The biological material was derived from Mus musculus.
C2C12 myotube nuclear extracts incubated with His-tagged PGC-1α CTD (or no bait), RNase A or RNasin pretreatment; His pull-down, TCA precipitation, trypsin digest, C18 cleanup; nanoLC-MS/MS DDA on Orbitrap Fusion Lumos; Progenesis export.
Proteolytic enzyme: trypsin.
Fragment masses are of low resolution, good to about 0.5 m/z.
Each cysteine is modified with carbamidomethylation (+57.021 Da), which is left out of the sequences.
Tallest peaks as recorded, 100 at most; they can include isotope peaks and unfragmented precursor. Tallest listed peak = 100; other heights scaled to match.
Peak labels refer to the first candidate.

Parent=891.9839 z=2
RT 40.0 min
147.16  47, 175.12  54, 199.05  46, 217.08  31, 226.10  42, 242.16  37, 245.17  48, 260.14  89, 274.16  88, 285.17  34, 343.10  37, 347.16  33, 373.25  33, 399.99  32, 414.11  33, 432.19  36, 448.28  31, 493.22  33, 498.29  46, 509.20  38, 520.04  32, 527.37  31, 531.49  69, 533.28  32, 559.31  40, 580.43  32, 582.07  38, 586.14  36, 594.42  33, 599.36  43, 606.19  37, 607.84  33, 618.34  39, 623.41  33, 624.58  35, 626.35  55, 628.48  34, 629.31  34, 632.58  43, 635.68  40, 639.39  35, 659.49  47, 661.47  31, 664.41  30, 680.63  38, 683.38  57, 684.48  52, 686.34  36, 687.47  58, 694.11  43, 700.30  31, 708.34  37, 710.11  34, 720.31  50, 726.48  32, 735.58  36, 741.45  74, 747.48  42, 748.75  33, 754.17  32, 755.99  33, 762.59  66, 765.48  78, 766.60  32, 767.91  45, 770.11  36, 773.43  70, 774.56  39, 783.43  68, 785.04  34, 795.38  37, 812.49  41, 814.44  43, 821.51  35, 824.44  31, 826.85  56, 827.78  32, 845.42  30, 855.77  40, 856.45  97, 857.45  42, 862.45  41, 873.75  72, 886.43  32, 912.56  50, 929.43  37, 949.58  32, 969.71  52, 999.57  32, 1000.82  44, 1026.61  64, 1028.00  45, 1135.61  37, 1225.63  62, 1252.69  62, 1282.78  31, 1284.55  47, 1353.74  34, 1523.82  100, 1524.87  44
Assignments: 147.16 (y1 +K), 260.14 (y2 +I), 432.19 (y4 +GD), 531.49 (y5 +V), 814.44 (y8 +GPE), 242.16 (b2 +IK), 527.37 (b4 +RE), 626.35 (b5 +V), 741.45 (b6 +D), 856.45 (b7 +D), 1026.61 (b9 +LG), 1252.69 (b11 +PE), 1523.82 (b14 +VGD), 857.45 (b7 iso1), 1524.87 (b14 iso1)
Potential peptides: {"IKREVDDLGPEVGDIK": "99%"}
Modifications: none
Explained intensity: 20%
Protein: ATP-dependent RNA helicase DHX15 (Dhx15, O35286)
Species: Mus musculus
Order not shown by the fragments: I1-K2, R3-E4, P10-E11, G13-D14